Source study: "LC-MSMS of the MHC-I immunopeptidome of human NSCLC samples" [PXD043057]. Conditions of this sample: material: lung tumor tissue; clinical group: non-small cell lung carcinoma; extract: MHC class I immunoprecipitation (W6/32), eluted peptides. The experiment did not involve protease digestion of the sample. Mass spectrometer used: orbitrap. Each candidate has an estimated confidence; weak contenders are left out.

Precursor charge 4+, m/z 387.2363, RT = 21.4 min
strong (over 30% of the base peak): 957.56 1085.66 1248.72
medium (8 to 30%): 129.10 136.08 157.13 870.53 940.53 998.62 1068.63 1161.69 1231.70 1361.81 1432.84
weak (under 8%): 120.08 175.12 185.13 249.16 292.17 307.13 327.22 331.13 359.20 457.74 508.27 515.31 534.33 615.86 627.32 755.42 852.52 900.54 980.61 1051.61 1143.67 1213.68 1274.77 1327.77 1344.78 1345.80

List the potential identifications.
LALYKGKKERPRS
Confidence: 0.99

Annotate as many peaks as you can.
* 359.20 = y3
* 515.31 = y4
* 900.54 = y7
* 957.56 = y8
* 1085.66 = y9
* 1248.72 = y10
* 1361.81 = y11
* 1432.84 = y12
* 185.13 = b2
* 627.32 = y5-17
* 755.42 = y6-17
* 940.53 = y8-17
* 1068.63 = y9-17
* 534.33 = y9-18^2
* 1231.70 = y10-17
* 615.86 = y10-18^2
* 1344.78 = y11-17
* 157.13 = a2
* 292.17 = internal YK
* 136.08 = Imm-Y

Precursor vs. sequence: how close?
Theoretical m/z = 387.2361, thus error = +0.6 ppm.

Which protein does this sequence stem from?
Small ribosomal subunit protein uS12 (RPS23, P62266), residues 131 to 143.